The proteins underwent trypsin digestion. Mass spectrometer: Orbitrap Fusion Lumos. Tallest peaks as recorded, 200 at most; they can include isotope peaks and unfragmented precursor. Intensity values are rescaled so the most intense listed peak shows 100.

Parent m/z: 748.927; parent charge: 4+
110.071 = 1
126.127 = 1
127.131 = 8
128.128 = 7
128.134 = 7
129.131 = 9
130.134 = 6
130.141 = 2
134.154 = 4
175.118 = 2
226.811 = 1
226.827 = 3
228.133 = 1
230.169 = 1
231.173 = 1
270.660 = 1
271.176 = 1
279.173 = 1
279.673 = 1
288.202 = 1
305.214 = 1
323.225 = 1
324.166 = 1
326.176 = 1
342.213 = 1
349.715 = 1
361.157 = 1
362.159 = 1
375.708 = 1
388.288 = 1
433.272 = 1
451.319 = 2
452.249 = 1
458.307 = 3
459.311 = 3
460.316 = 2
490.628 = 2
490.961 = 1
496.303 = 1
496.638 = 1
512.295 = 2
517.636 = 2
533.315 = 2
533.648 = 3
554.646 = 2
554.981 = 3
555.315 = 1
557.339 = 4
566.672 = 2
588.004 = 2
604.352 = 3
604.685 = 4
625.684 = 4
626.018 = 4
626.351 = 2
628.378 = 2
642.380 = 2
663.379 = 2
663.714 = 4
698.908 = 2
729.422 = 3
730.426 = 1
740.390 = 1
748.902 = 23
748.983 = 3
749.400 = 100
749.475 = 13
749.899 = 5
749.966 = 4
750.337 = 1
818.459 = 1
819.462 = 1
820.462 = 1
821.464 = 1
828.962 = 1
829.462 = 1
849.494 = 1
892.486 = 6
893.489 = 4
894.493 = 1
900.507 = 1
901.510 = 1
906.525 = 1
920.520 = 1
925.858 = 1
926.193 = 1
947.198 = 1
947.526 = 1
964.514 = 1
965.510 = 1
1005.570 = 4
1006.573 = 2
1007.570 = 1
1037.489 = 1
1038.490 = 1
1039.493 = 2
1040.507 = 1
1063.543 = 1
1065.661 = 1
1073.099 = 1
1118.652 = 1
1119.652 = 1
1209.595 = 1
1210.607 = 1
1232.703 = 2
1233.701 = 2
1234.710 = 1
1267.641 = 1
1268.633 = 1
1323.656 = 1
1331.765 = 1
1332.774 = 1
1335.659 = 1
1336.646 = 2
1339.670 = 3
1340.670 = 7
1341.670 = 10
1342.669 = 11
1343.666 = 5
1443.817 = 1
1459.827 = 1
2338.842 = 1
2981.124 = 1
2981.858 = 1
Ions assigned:
mz,ion
110.07,immonium H
126.13,tag reporter
127.13,tag reporter
128.13,tag reporter
128.13,tag reporter
129.13,tag reporter
130.13,tag reporter
130.14,tag reporter
134.15,tag reporter
175.12,y1
270.66,y5-NH3++
271.18,y2-NH3
279.17,y5++
279.67,y5++ isotope
288.20,y2
305.21,cleaved tag
342.21,y3-NH3
452.25,b1
554.65,b9+++
554.98,b9+++ isotope
555.32,b9+++ 2nd isotope
557.34,y5
625.68,b11+++
626.02,b11+++ isotope
626.35,b11+++ 2nd isotope
628.38,y6
663.38,b12+++
663.71,b12+++ isotope
698.91,b7++
729.42,y7
730.43,y7 isotope
892.49,y8
893.49,y8 isotope
894.49,y8 2nd isotope
900.51,b6-CH4SO
901.51,b6-CH4SO isotope
964.51,b6
1005.57,y9
1006.57,y9 isotope
1007.57,y9 2nd isotope
1118.65,y10
1119.65,y10 isotope
1232.70,y11
1233.70,y11 isotope
1234.71,y11 2nd isotope
1331.77,y12
1332.77,y12 isotope
1459.83,y13
Leading candidate: [TMTpro]-M[Oxidation]AQVVDK[TMTpro]HQVNILYTAPTAIR
Confidence: firm, 99%
Other contenders: none
PTMs: a TMTpro tag on the N-terminus, oxidation on M1 and a TMTpro tag on K7; Elemental formula: C121[13C]14H224N32[15N]4O37S; Intensity explained: 31%; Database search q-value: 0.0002